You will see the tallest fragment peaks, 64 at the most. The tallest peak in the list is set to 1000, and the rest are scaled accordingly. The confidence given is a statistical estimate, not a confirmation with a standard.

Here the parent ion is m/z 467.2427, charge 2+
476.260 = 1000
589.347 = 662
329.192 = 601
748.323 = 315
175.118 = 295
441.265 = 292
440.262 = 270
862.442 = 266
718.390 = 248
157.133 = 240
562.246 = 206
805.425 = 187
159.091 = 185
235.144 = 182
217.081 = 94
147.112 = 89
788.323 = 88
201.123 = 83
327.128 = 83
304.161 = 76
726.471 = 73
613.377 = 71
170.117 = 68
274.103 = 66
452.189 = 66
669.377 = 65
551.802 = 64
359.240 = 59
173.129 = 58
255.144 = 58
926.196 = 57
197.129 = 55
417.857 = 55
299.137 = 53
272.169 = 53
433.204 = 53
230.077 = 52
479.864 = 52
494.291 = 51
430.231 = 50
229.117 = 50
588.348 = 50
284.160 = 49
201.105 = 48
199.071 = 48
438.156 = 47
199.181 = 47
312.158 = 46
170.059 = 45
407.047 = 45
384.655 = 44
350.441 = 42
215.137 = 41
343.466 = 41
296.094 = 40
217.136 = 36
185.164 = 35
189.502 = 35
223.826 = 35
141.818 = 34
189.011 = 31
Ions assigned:
175.118  y(1)
199.071  internal SE-H2O
217.081  internal SE
255.144  y(2)-NH3
272.169  y(2)
274.103  internal GSE
327.128  b(4)-H2O
329.192  y(3)
476.260  y(4)
589.347  y(5)
718.390  y(6)
805.425  y(7)
862.442  y(8)
Hits:
1. AGSELFGPR - almost certain
Monoisotopic mass: 932.4716 Da; Precursor mass error: -0.8 ppm; Share of listed intensity explained: 49%; Cleavages seen: 8 of 8; Protein: Cullin-9 (CUL9, Q8IWT3); Position in protein: 1511-1519

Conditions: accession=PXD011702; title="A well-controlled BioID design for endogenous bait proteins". Derived from Homo sapiens. Recorded for this sample: strain: HCT116; material: cells; treatment: doxorubicin and biotin; dose: doxorubicin 1 µM; biotin 50 µM; time: 24 h; medium: McCoy's 5A with dialyzed FBS; extract: streptavidin enrichment of biotinylated proteins. The protease here was trypsin. Measurements were performed with Q Exactive as the instrument. The software merged each recognised isotope cluster into one peak at charge 1.